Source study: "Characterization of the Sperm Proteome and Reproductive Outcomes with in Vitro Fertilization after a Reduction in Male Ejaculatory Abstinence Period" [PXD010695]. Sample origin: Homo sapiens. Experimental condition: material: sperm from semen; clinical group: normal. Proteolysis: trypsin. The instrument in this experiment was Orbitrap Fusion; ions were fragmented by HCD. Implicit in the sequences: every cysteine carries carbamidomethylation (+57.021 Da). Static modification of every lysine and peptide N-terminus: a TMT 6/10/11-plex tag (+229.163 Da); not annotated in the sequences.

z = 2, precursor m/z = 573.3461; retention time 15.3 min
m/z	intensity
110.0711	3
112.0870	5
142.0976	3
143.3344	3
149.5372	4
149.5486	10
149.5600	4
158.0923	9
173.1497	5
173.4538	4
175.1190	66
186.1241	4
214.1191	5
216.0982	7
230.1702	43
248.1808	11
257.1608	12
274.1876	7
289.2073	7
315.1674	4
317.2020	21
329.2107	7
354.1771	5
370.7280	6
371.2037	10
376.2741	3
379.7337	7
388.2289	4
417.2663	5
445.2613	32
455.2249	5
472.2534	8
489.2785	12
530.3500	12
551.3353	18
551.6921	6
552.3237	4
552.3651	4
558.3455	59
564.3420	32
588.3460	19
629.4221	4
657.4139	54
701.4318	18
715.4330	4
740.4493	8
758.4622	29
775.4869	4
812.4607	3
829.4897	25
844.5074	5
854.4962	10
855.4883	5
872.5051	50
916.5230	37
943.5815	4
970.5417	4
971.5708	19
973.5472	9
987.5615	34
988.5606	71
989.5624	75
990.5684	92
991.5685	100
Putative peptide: SQIVTNVR, probability 99%
Mods: only the fixed ones; Formula: C46[13C]4H89N14[15N]O15; Theoretical neutral mass: 1144.6767 Da; Precursor mass error: +0.8 ppm; Matched intensity: 53%; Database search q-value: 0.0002; Source protein: Heat shock 70 kDa protein 4L (HSPA4L, O95757); Order taken from the database: none
Peaks accounted for: 112.0870 imm(R-17), 158.0923 y1-17, 175.1190 y1, 186.1241 int. NV-28, 214.1191 int. NV, 216.0982 int. TN, 230.1702 intact tag, 257.1608 y2-17, 274.1876 y2, 289.2073 a1, 315.1674 int. VTN, 317.2020 b1, 371.2037 y3-17, 388.2289 y3, 417.2663 a2, 445.2613 b2, 472.2534 y4-17, 489.2785 y4, 530.3500 a3, 558.3455 b3, 564.3420 p-18^2+, 588.3460 y5, 629.4221 a4, 657.4139 b4, 701.4318 y6, 740.4493 b5-18, 758.4622 b5, 812.4607 y7-17, 829.4897 y7, 844.5074 a6, 854.4962 b6-18, 872.5051 b6, 943.5815 a7, 971.5708 b7